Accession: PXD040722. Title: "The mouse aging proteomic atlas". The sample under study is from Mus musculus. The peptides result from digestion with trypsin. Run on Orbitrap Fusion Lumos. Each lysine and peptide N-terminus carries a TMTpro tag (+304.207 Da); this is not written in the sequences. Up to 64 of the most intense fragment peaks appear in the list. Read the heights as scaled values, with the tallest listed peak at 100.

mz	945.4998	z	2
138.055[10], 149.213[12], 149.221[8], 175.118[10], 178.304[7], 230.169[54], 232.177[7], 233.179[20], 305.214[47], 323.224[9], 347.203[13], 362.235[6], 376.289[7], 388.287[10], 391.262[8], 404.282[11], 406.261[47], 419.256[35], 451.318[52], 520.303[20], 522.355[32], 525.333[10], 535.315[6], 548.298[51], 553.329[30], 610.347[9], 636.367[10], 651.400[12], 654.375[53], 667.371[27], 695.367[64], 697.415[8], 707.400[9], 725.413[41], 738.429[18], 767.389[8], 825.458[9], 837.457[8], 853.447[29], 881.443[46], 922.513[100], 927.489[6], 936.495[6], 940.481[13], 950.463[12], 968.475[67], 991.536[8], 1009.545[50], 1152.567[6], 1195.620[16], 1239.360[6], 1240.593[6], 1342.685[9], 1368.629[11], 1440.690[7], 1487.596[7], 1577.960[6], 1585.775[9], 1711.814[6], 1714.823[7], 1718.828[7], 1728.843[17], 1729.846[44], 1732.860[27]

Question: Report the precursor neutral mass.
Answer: Multiplying (m/z − 1.00728) by 2 gives a neutral mass of 1888.985 Da.

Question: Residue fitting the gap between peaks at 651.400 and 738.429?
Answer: Spacing 87.029 -> serine (S), residue mass 87.032.

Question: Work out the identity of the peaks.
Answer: [(451.318, "y1"), (522.355, "y2"), (651.400, "y3"), (738.429, "y4"), (825.458, "y5"), (922.513, "y6"), (1009.545, "y7"), (1195.620, "y8"), (1342.685, "y9"), (419.256, "b1"), (548.298, "b2"), (695.367, "b3"), (881.443, "b4"), (968.475, "b5"), (1152.567, "b7"), (1368.629, "b9"), (991.536, "y7-H2O"), (950.463, "b5-H2O"), (391.262, "a1"), (520.303, "a2"), (667.371, "a3"), (853.447, "a4"), (940.481, "a5"), (936.495, "p-H2O^2"), (305.214, "tag ion")]

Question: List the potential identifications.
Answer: NEFWSPSSEAK, near certain

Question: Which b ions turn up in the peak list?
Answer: b1, b2, b3, b4, b5, b7 and b9.

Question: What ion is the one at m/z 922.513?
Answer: You are looking at y6 at m/z 922.513, which corresponds to the last 6 residues (PSSEAK), charge 1+.

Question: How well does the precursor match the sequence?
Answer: m/z calculated: 945.4981. Resulting error: +1.8 ppm.

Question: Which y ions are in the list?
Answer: y1, y2, y3, y4, y5, y6, y7, y8 and y9.